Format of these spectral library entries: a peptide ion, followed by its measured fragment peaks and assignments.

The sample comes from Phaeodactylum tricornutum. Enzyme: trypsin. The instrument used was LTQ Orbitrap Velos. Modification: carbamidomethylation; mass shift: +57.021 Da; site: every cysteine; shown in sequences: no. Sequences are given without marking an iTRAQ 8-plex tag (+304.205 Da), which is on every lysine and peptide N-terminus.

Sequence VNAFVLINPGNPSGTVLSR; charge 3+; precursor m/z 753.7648
101.071 7
102.055 7
110.071 7
136.076 12
141.093 7
143.100 7
147.109 8
161.110 10
175.119 22 y1
201.183 14
203.184 10
219.194 19
221.194 13
228.132 7
255.088 8
257.093 11
259.091 9
269.124 21 int. NPG
288.202 20
295.181 9
305.208 17
368.717 14
392.242 9
404.276 13 b1
418.253 18
428.144 8
451.316 21
518.323 7 b2
541.236 7
542.789 12 y11++
551.384 10
580.349 7
587.408 22
589.357 24 b3
615.403 10
668.417 8
689.372 8
690.391 91
718.449 8
719.400 11 y7
724.429 100
736.428 53 b4
738.122 9
738.377 7
744.922 7
780.454 11
816.455 55 y8
835.495 63 b5
866.417 13
866.769 7
888.098 9
930.491 8 y9
931.513 7
948.578 59 b6
987.521 14 y10
1056.633 8
1061.667 11 b7
1084.576 59 y11
1143.650 26
1175.701 14 b8
1198.608 20 y12
1202.635 30
1209.590 15
1311.721 7 y13
Chance of being right: 99%

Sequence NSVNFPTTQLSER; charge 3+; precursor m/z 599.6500
157.096 3
161.111 3
175.119 5 y1
187.128 3
188.111 12
199.109 3 int. PT
219.195 4
234.123 6 int. NF-CO
244.129 7 y4-NH3++
244.640 3
253.645 4
262.118 3 int. NF
294.175 6
295.148 4
303.178 10
305.209 8
308.148 6
326.158 8
360.200 13
377.151 9
391.191 8 y3
394.177 5
411.225 3
418.291 4
419.255 6 b1
433.735 27
448.234 4
451.313 16
457.239 6 y8-H2O++
466.246 60 y8++
488.274 5 b2-H2O
504.276 9 y4
506.283 26 b2
530.774 3 y9-H2O++
539.779 17 y9++
544.837 12
567.832 13
574.306 4
577.001 16
581.968 6
587.349 3 b3-H2O
587.647 3
587.972 20
592.675 3
593.311 6
593.646 13 parent-H2O+++
605.352 22 b3
618.319 3
632.337 12 y5
718.388 6
719.395 82 b4
733.383 16 y6
749.400 4
752.453 3
784.451 3
805.935 3
834.432 20 y7
838.468 6 a5
844.422 5
866.462 38 b5
913.474 16 y8-H2O
931.484 100 y8
1078.561 9 y9
1192.593 16 y10
Chance of being right: 99%

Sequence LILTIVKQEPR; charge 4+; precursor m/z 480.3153
143.101 1
145.106 1
147.109 1
153.108 2
164.106 2
168.069 6
187.143 3
201.183 1
215.139 1
219.194 3
272.171 7 y2
305.210 5 whole tag
310.211 1
350.195 4
364.252 2
390.301 1 a1
392.242 1
394.311 2
395.770 2
401.214 1 y3
406.800 2
412.622 3
418.293 26 b1
421.276 1
421.778 15
424.296 8
424.629 100
430.334 1
451.319 2
467.976 2
468.310 11
473.981 4
474.313 48
475.806 2 parent-H2O++++
476.059 3 parent-NH3++++
484.342 4
524.356 2
529.273 4 y4
530.822 19 y6++
531.375 17 b2
538.349 1
558.862 1
561.375 3
567.869 5
579.380 1
587.365 9 y7++
597.392 1
610.878 2
627.435 3
636.442 6
637.888 25 y8++
642.372 2
643.385 1
644.463 3 b3
653.393 2
685.425 3 y9-H2O++
694.430 11 y9++
727.497 3 b4-H2O
742.473 1
745.506 3 b4
751.479 1
798.416 1
970.560 1
1003.600 1
Chance of being right: 99%

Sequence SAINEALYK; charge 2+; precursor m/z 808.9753
129.102 7
136.075 30 Y immonium
139.086 12
141.094 14
143.101 22
145.103 23
147.108 14
149.116 16
157.097 13
158.081 6
159.103 17
161.110 19
162.094 7
163.110 15
165.118 10
175.119 12
187.126 5
188.110 8
188.153 7
201.184 100
203.183 26
205.190 45
215.120 5
219.194 59
221.194 16
223.201 28
229.119 5
233.130 9
244.092 15 int. NE
305.209 24 whole tag
315.130 21 int. NEA
357.178 5 int. INE
362.232 12
364.247 5 a1
374.231 34
392.241 64 b1
396.194 8
428.213 9 int. AINE
435.284 24 a2
445.267 23 b2-H2O
451.313 62 y1
463.279 75 b2
548.367 31 a3
576.363 45 b3
601.256 5
614.378 35 y2
615.372 6
662.394 5
690.406 32 b4
727.460 15 y3
791.454 12 a5
798.504 12 y4
819.448 51 b5
862.488 6 a6
872.471 6 b6-H2O
890.483 65 b6
927.550 6 y5
975.572 7 a7
1003.569 27 b7
1041.593 7 y6
1166.620 9 b8
1294.736 5
1312.738 24
1456.802 6
Chance of being right: 99%